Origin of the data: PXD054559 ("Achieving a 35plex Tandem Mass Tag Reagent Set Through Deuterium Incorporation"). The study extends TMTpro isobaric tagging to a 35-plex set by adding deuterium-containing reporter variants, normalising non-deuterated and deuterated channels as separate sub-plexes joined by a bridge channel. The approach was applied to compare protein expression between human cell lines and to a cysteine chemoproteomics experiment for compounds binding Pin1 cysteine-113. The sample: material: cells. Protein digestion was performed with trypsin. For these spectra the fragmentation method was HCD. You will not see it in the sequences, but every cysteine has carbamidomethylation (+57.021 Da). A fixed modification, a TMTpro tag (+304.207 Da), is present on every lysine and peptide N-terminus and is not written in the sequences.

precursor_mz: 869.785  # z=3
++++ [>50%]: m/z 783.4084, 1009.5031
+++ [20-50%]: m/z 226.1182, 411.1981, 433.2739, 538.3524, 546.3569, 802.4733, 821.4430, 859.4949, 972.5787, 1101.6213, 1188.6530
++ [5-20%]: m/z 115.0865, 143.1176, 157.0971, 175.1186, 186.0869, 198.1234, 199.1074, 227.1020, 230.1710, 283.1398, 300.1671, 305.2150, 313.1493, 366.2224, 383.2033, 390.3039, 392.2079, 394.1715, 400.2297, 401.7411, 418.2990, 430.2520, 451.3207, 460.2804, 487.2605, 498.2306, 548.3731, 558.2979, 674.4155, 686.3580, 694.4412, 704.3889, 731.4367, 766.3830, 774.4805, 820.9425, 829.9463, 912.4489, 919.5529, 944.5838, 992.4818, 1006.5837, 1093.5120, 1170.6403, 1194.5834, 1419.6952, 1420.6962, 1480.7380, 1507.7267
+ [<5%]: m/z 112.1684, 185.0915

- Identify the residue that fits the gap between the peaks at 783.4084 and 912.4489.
  Taking the difference yields 129.0405, in agreement with glutamate (E), residue mass 129.0426.

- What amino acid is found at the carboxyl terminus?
  R = arginine.

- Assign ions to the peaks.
  y1 +R 175.1186, y3 +PQ 400.2297, y4 +S 487.2605, y5 +A 558.2979, y7 +GA 686.3580, y8 +P 783.4084, y8++ 392.2079, y9 +E 912.4489, y10 +P 1009.5031, y12 +GQ 1194.5834, y14 +PQ 1419.6952, b1 +L 418.2990, b2 +Q 546.3569, b3 +Q 674.4155, b4 +G 731.4367, b5 +A 802.4733, b6 +G 859.4949, b7 +L 972.5787, b8 +E 1101.6213, b9 +S 1188.6530, y3-NH3 383.2033, y8-NH3 766.3830, y10-NH3 992.4818, b9-H2O 1170.6403, a1 390.3039, a5 774.4805, a7 944.5838, int SP-CO 157.0971, int SP 185.0915, int QG 186.0869, int PQ-CO 198.1234, int PE-CO 199.1074, int PQ 226.1182, int PE 227.1020, int PQG 283.1398, int SPQ 313.1493, int PQGQ 411.1981, tag ion 305.2150, y14 M+1 1420.6962

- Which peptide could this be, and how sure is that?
  #1 LQQGAGLESPQGQPEPGAASPQR (99%)